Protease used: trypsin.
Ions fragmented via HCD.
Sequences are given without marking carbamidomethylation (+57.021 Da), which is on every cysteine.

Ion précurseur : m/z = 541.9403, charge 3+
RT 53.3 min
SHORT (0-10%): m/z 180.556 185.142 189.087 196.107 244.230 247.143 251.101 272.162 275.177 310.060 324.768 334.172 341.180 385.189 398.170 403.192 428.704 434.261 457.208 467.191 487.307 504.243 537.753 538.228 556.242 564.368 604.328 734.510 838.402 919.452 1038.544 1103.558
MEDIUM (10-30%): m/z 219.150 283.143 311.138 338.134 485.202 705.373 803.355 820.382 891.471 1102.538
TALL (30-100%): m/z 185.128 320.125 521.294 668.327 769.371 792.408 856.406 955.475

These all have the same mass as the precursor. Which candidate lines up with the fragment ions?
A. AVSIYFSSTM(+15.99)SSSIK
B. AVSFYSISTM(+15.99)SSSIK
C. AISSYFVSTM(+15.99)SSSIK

Answer: C (AISSYFVSTM(+15.99)SSSIK). Matched ions (b and y): 7 for A, 7 for B and 11 for C.

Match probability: 99%
Explained peaks: 856.406 y8+, 792.408 y8-CH4SO+, 955.475 y9+, 185.128 b2+, 668.327 y6+, 521.294 y5+, 320.125 int(SSY-H2O), 769.371 y7+, 338.134 int(SSY), 1102.538 y10+, 891.471 y9-CH4SO+, 283.143 int(YF-CO), 485.202 int(SSYF), 705.373 y7-CH4SO+, 311.138 int(YF), 219.150 int(FV-CO), 1038.544 y10-CH4SO+, 604.328 y6-CH4SO+, 434.261 y4+, 838.402 y8-H2O+, 504.243 b5-H2O+, 247.143 int(FV), 398.170 int(SYF), 251.101 int(SY), 341.180 b4-H2O+, 385.189 y7++, 428.704 y8++, 272.162 b3+, 189.087 int(ST)